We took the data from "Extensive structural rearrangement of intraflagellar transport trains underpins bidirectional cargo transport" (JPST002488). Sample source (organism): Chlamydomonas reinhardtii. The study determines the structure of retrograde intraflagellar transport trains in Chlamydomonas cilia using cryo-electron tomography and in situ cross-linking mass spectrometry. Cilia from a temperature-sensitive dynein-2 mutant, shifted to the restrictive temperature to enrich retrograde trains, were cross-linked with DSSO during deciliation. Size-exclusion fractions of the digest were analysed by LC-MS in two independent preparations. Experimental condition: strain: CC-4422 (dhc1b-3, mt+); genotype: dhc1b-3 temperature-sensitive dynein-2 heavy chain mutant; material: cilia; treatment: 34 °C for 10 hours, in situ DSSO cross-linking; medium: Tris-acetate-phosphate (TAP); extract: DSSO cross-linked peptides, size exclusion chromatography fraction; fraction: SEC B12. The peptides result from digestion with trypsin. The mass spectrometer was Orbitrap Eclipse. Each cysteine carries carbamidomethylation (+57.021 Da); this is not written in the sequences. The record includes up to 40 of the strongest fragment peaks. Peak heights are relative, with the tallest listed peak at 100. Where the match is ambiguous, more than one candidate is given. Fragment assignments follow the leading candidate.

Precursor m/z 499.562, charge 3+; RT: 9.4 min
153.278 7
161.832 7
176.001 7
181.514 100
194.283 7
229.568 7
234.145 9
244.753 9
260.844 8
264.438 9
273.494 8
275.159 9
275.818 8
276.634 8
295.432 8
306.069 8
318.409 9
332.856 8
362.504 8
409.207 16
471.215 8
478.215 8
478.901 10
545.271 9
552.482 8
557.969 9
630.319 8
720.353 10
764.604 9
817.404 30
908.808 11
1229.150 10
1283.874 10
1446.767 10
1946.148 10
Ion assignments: y2 +SK 234.145, y4 +DE 478.215, y7 +GGK 720.353, y8 +P 817.404, y8++ 409.207
Top hit: KGMDM(+15.99)TPGGKDESK
Confidence in the match: 50%
Next best: KGM(+15.99)DMTPGGKDESK (35%)
The site of the modification is ambiguous.